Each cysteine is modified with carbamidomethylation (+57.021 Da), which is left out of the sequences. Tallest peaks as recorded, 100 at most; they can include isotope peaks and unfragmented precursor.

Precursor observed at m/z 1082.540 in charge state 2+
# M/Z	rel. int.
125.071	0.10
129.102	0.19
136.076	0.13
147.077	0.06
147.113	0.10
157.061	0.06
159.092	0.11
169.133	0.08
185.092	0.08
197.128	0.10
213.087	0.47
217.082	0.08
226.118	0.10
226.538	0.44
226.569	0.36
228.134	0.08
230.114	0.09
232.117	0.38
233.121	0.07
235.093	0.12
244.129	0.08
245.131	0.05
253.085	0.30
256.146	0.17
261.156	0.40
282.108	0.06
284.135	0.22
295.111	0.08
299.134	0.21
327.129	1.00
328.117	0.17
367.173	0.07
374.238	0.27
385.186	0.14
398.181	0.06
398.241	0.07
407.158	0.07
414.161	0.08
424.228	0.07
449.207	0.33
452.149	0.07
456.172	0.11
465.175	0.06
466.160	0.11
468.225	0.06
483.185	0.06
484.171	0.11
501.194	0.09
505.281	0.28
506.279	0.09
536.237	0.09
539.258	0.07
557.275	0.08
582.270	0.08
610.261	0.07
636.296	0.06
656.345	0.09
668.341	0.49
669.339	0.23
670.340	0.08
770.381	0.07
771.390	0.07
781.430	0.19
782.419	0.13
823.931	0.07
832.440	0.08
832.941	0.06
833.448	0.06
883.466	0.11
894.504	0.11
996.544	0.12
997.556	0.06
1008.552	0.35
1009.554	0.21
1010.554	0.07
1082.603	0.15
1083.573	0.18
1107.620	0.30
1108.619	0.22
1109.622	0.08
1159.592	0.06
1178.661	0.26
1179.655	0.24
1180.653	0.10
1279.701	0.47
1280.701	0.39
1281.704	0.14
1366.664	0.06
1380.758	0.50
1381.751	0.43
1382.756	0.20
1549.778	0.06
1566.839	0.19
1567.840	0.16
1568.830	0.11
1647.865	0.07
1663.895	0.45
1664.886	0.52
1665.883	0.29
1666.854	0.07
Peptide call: SSPDNPWTTAVNLIYMLNK
Match probability: 99%
PTMs: none
Elemental formula: C97H150N24O30S
Calculated monoisotopic mass: 2163.0670 Da
Intensity explained: 62%
Bonds covered: 14 of 18
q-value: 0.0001
Protein match: Serine-pyruvate aminotransferase/archaeal aspartate aminotransferase (Ferpe_0342, H9UAE0)
Precursor neutral mass: 2163.065 Da
Ions assigned: 147.113 -> y1, 261.156 -> y2, 374.238 -> y3, 505.281 -> y4, 668.341 -> y5, 781.430 -> y6, 894.504 -> y7, 1008.552 -> y8, 1107.620 -> y9, 1178.661 -> y10, 1279.701 -> y11, 1380.758 -> y12, 1566.839 -> y13, 1663.895 -> y14, 832.440 -> y14^2+, 501.194 -> b5, 129.102 -> y1-H2O, 823.931 -> y14-NH3^2+, 157.061 -> b2-H2O, 483.185 -> b5-H2O, 484.171 -> b5-NH3, 147.077 -> a2, 244.129 -> a3, 327.129 -> internal-PDN, 385.186 -> internal-PWT, 398.181 -> internal-NPW, 398.241 -> internal-AVNL, 414.161 -> internal-SPDN, 557.275 -> internal-PWTTA, 610.261 -> internal-PDNPW, 136.076 -> imm. Y, 159.092 -> imm. W, 506.279 -> y4 13C, 669.339 -> y5 13C, 670.340 -> y5 13C2, 832.941 -> y14^2+ 13C, 833.448 -> y14^2+ 13C2, 1009.554 -> y8 13C, 1010.554 -> y8 13C2, 1108.619 -> y9 13C, 1109.622 -> y9 13C2, 1179.655 -> y10 13C, 1180.653 -> y10 13C2, 1280.701 -> y11 13C, 1281.704 -> y11 13C2, 1381.751 -> y12 13C, 1382.756 -> y12 13C2, 1567.840 -> y13 13C, 1664.886 -> y14 13C, 1665.883 -> y14 13C2

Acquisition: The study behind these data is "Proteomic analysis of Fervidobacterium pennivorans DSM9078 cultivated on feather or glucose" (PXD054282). Source organism: Fervidobacterium pennivorans DSM 9078. Sample conditions: strain: DSM 9078; genome: CP003260. The enzyme used for digestion was trypsin. Recorded on Orbitrap Exploris 480.